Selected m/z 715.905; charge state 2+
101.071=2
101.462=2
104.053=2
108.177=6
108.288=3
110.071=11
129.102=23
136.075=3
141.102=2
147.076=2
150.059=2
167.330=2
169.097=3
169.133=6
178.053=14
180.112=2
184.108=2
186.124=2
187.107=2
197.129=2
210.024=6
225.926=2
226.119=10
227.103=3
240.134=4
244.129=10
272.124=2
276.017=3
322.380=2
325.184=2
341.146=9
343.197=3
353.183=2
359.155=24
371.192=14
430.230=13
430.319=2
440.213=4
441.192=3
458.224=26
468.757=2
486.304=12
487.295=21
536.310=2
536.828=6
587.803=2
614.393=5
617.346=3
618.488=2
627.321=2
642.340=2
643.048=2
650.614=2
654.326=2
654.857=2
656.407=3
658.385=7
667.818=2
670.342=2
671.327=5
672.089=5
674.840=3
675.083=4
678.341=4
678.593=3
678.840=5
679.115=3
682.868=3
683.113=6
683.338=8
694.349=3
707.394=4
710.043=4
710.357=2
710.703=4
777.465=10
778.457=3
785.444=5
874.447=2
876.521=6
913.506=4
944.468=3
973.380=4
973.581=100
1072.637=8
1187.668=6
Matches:
1) DKDVPVYKPRTL (99%)
Modified residues: none; Calculated mass: 1429.7929 Da; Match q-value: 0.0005; Protein: Choline dehydrogenase, mitochondrial (CHDH, Q8NE62); Residues: 579-590; Stretches of unproven order: P9-L12
Assignments: [(973.581, "y8"), (458.224, "b4"), (359.155, "b3"), (487.295, "y8++"), (430.230, "a4"), (486.304, "y4"), (226.119, "b2-H2O"), (244.129, "b2"), (777.465, "y6"), (341.146, "b3-H2O"), (1072.637, "y9"), (658.385, "y11++"), (876.521, "y7"), (1187.668, "y10"), (169.133, "VP-CO internal"), (536.828, "y9++"), (614.393, "y5"), (707.394, "prec-NH3++"), (440.213, "b4-H2O"), (343.197, "KDV internal"), (136.075, "Imm-Y"), (227.103, "b2-NH3"), (441.192, "b4-NH3"), (197.129, "VP internal")]

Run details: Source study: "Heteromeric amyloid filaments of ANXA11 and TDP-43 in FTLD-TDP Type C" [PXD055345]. This sample is of Homo sapiens origin. Conditions of this sample: material: prefrontal cortex, sarkosyl-insoluble filament extract; clinical group: FTLD-TDP type C; extract: sarkosyl-insoluble, chymotrypsin digest; fraction: 4. The enzyme used for digestion was chymotrypsin. Acquisition: HCD on Q Exactive Plus.